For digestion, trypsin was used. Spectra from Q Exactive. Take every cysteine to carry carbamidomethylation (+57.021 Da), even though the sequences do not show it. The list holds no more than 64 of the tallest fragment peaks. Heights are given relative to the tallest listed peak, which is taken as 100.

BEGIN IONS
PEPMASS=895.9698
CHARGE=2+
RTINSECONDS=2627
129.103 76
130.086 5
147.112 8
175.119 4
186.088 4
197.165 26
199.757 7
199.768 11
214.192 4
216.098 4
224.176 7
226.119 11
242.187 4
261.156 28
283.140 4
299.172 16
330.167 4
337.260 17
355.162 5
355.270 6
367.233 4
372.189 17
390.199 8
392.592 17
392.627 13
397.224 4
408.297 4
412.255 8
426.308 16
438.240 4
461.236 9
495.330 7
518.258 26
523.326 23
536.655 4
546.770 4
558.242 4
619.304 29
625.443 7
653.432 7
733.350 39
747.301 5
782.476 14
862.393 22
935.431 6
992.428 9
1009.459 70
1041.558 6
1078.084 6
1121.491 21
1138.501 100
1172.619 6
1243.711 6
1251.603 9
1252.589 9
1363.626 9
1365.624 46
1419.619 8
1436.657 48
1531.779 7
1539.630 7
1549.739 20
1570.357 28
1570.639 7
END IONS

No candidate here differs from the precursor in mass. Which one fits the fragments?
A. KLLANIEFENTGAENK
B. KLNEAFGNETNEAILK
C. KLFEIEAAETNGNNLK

A
How many b and y ions does each candidate match? 20 for A, 3 for B and 3 for C.

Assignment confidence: confident, 99%
Matched peaks: 1138.501 is y10 | 129.103 is y1-H2O | 1009.459 is y9 | 1436.657 is y13 | 1365.624 is y12 | 733.350 is y7 | 619.304 is y6 | 261.156 is y2 | 518.258 is y5 | 523.326 is b5-NH3 | 862.393 is y8 | 1121.491 is y10-NH3 | 1549.739 is y14 | 337.260 is b3-H2O | 372.189 is y3-H2O | 426.308 is b4 | 299.172 is int(LAN) | 782.476 is b7 | 1251.603 is y11 | 461.236 is y4 | 992.428 is y9-NH3 | 412.255 is int(LLAN) | 147.112 is y1 | 390.199 is y3 | 1419.619 is y13-NH3 | 625.443 is a6 | 224.176 is b2-H2O | 653.432 is b6 | 355.270 is b3 | 1172.619 is b10 | 1041.558 is b9-NH3 | 130.086 is y1-NH3 | 242.187 is b2 | 408.297 is b4-H2O | 216.098 is int(NT) | 214.192 is a2 | 186.088 is int(AN)